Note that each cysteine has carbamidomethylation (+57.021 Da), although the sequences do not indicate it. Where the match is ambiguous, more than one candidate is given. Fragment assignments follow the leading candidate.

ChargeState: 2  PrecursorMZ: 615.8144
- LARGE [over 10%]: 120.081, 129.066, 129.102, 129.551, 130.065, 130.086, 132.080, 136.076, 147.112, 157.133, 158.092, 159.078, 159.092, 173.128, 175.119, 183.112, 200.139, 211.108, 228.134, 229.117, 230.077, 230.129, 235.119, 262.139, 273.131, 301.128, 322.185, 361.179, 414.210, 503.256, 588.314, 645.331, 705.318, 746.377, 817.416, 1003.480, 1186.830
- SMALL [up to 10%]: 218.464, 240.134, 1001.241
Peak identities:
- 159.092: immonium W
- 746.377: y8
- 175.119: y1
- 228.134: b2
- 817.416: y9
- 645.331: y7
- 211.108: b2-NH3
- 158.092: y1-NH3
- 1003.480: y10
- 159.078: int. TG
- 200.139: a2
- 301.128: int. NW
- 588.314: y6
- 414.210: b3
- 361.179: y3
Best match: LNWATGGGLADR (prob. 99%)
Formula: C53H83N17O17; Bonds covered: 7 of 11; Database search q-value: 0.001; From protein: Uncharacterized protein (KXV57_008852, A0A8H4MUY2); Taxon: Aspergillus fumigatus; Precursor neutral mass: 1229.614 Da; Residues the ladder does not order: L1-N2, G7-L9, A10-D11

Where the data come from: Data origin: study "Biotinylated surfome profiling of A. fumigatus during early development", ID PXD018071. Sample source (organism): Aspergillus fumigatus CEA10. Sample details: strain: CEA10; extract: SDS buffer extract. The peptides come from proteins digested with trypsin. Note that the instrument was Q Exactive HF.